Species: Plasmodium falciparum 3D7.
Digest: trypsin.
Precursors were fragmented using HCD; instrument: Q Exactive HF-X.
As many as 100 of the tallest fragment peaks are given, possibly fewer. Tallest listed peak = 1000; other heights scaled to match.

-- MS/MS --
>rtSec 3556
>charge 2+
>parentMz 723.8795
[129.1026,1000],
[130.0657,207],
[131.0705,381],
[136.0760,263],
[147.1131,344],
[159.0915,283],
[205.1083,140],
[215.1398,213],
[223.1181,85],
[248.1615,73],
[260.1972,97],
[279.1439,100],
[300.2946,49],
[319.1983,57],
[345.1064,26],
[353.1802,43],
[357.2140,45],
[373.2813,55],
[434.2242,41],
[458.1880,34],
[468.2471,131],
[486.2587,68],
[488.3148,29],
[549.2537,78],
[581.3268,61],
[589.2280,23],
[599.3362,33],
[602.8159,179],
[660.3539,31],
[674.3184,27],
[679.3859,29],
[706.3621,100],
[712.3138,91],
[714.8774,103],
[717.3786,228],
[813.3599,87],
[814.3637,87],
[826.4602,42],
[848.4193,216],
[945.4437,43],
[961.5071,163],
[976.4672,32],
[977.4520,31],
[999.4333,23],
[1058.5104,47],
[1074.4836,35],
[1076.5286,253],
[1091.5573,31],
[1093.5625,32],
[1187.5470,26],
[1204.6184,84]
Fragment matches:
y1 +K: 147.1131
y2 +I: 260.1972
y3 +L: 373.2813
y4 +D: 488.3148
y6 +GD: 660.3539
y7 +G: 717.3786
y8 +M: 848.4193
y9 +L: 961.5071
y10 +D: 1076.5286
y11 +K: 1204.6184
y11²⁺: 602.8159
b4: 486.2587
b5 +L: 599.3362
b10: 1074.4836
b11 +L: 1187.5470
y1-H2O: 129.1026
y10-H2O: 1058.5104
b4-H2O: 468.2471
b5-H2O: 581.3268
a2: 215.1398
precursor-H2O²⁺: 714.8774
internal-GGDD: 345.1064
internal-IKD: 357.2140
Candidate: EIKDLMGGDDLIK, probability 0.99
Mods: none | Monoisotopic mass: 1445.7436 Da | Mass error: +0.6 ppm | Bond coverage: 10 of 12 | Protein match: Rhoptry-associated protein 1 (PF3D7_1410400, Q8ILZ1) | Neutral mass: 1445.744 Da | Order taken from the database: E1-I2, G8-D9